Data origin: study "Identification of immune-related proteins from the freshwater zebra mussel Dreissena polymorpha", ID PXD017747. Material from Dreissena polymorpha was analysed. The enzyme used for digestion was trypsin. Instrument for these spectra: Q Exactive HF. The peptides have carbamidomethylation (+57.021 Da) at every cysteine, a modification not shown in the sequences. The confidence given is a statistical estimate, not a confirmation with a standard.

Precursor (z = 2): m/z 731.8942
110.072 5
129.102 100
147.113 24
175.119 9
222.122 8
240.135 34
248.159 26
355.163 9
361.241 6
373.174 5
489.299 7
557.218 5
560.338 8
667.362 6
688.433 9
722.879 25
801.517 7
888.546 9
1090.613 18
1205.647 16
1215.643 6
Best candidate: EKDSDSLKAQLTK (99%)
PTMs: none
Formula: C61H107N17O24
Precursor mass error: +4.3 ppm
Share of listed intensity explained: 94%
Bonds covered: 11 of 12
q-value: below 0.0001
Neutral mass: 1461.774 Da
Annotated peaks: 129.102: y1-H2O | 147.113: y1 | 240.135: b2-H2O | 248.159: y2 | 355.163: b3-H2O | 361.241: y3 | 373.174: b3 | 489.299: y4 | 557.218: b5-H2O | 560.338: y5 | 667.362: y12 2+ | 688.433: y6 | 722.879: p-H2O 2+ | 801.517: y7 | 888.546: y8 | 1090.613: y10 | 1205.647: y11 | 1215.643: b11